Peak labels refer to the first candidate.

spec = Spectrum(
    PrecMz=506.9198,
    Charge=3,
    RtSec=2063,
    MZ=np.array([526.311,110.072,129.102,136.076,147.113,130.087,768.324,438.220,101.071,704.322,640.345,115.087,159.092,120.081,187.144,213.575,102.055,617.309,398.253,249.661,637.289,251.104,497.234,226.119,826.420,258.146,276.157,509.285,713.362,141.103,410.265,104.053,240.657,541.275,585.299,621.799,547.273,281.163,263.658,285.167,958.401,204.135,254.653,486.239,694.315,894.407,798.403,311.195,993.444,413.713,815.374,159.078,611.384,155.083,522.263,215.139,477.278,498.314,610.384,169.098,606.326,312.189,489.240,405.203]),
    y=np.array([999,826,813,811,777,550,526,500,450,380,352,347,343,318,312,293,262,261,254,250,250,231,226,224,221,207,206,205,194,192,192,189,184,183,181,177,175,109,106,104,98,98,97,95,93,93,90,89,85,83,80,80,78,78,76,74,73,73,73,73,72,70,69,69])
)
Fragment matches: 101.071 = a1, 102.055 = imm E, 104.053 = imm M, 129.102 = y1-H2O, 130.087 = y1-NH3, 147.113 = y1, 254.653 = b4-H2O^2, 258.146 = y2-H2O, 263.658 = b4^2, 276.157 = y2, 285.167 = b2, 312.189 = b5^2, 398.253 = b3, 498.314 = a4, 509.285 = b4-NH3, 522.263 = y4, 526.311 = b4, 606.326 = b5-NH3, 637.289 = y5, 768.324 = y6, 993.444 = y8
Proposed sequence: QRIQPQMDM[Oxidation]VEK
Match probability: 99%
Other contenders: -
Calculated mass: 1517.7330 Da; Precursor error: +3.0 ppm; Intensity explained: 42%; Bonds covered: 9 of 11; Protein match: Ketosamine-3-kinase (Fn3krp, Q8K274); Taxon: Mus musculus; Order taken from the database: Q1-R2, M9-V10
Further peaks fit a co-eluting peptide: EREAVQLM[Oxidation]AEAEK (3+), giving 547.273 = y5, 585.299 = b5, 694.315 = y6, 713.362 = b6

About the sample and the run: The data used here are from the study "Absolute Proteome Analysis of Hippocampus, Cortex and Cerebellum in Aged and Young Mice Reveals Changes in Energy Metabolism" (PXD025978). The specimen is from Mus musculus. Recorded for this sample: strain: C57BL/10J; extract: SDS lysate, MED FASP LysC and trypsin digest. Proteolytic enzyme: trypsin. Setup: Q Exactive HF, HCD.